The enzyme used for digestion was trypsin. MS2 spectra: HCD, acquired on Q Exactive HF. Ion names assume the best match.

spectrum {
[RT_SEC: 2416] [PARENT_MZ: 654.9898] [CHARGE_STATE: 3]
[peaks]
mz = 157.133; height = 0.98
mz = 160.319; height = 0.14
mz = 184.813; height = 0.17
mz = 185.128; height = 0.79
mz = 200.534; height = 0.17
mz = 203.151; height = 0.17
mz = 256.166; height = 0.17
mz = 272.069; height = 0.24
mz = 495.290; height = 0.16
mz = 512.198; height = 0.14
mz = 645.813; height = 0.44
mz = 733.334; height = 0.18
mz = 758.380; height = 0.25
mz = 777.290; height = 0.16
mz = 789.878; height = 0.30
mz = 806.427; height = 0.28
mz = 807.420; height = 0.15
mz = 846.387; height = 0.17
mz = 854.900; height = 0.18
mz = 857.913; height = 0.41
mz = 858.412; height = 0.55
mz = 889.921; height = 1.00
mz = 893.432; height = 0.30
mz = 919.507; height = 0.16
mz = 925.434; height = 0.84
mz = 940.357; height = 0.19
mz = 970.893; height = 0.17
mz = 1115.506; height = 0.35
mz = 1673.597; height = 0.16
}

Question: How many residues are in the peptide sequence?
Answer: Number of residues: 17.

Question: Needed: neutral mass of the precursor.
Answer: The calculation (m/z − 1.00728) × 3 returns 1961.948 Da.

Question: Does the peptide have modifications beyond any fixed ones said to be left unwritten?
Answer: Yes, this peptide carries oxidation on M12.

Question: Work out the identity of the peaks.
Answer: 495.290 = y4; 858.412 = y7; 1115.506 = y9; 733.334 = y12++; 789.878 = y13++; 889.921 = y15++; 925.434 = y16++; 185.128 = b2; 256.166 = b3; 893.432 = y16-CH4SO++; 157.133 = a2

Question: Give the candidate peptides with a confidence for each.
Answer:
1. LAAELNHVQESM[Oxidation]EGYKK - near certain